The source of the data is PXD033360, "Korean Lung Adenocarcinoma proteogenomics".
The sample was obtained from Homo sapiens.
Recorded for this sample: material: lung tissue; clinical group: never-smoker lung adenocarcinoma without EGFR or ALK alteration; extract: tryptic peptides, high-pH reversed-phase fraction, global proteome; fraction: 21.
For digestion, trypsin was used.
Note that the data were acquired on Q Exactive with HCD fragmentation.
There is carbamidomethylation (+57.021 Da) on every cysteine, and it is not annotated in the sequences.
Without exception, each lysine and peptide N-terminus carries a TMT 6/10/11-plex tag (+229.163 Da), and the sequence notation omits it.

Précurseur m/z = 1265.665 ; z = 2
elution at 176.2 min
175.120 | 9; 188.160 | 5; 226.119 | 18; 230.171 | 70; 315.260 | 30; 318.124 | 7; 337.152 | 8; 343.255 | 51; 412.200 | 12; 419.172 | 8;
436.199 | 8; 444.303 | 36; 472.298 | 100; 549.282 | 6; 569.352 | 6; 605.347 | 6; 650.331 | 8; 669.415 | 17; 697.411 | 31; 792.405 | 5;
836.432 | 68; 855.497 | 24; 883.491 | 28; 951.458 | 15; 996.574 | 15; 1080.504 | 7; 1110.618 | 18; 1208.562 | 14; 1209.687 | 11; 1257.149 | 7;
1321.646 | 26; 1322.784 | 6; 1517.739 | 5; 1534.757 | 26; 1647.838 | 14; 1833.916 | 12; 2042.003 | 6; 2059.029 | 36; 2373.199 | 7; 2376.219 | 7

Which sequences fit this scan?
- LEPQWINVLQEDSVTLTCR: 99%

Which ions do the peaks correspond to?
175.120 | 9 [y1]; 188.160 | 5 [n/a]; 226.119 | 18 [int(PQ)]; 230.171 | 70 [intact tag]; 315.260 | 30 [a1]; 318.124 | 7 [y2-NH3]; 337.152 | 8 [n/a]; 343.255 | 51 [b1]; 412.200 | 12 [int(PQW)]; 419.172 | 8 [y3-NH3];
436.199 | 8 [y3]; 444.303 | 36 [a2]; 472.298 | 100 [b2]; 549.282 | 6 [y4]; 569.352 | 6 [b3]; 605.347 | 6 [n/a]; 650.331 | 8 [y5]; 669.415 | 17 [a4]; 697.411 | 31 [b4]; 792.405 | 5 [n/a];
836.432 | 68 [y7]; 855.497 | 24 [a5]; 883.491 | 28 [b5]; 951.458 | 15 [y8]; 996.574 | 15 [b6]; 1080.504 | 7 [y9]; 1110.618 | 18 [b7]; 1208.562 | 14 [y10]; 1209.687 | 11 [b8]; 1257.149 | 7 [precursor-NH3²⁺];
1321.646 | 26 [y11]; 1322.784 | 6 [n/a]; 1517.739 | 5 [y13-NH3]; 1534.757 | 26 [y13]; 1647.838 | 14 [y14]; 1833.916 | 12 [y15]; 2042.003 | 6 [y17-NH3]; 2059.029 | 36 [y17]; 2373.199 | 7 [n/a]; 2376.219 | 7 [n/a]

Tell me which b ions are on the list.
b1, b2, b3, b4, b5, b6, b7 and b8.

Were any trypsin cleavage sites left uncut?
No missed cleavages.

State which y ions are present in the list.
y1, y3, y4, y5, y7, y8, y9, y10, y11, y13, y14, y15 and y17.

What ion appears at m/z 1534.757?
m/z 1534.757 is due to y13, that is, the last 13 residues (NVLQEDSVTLTCR), charge 1+.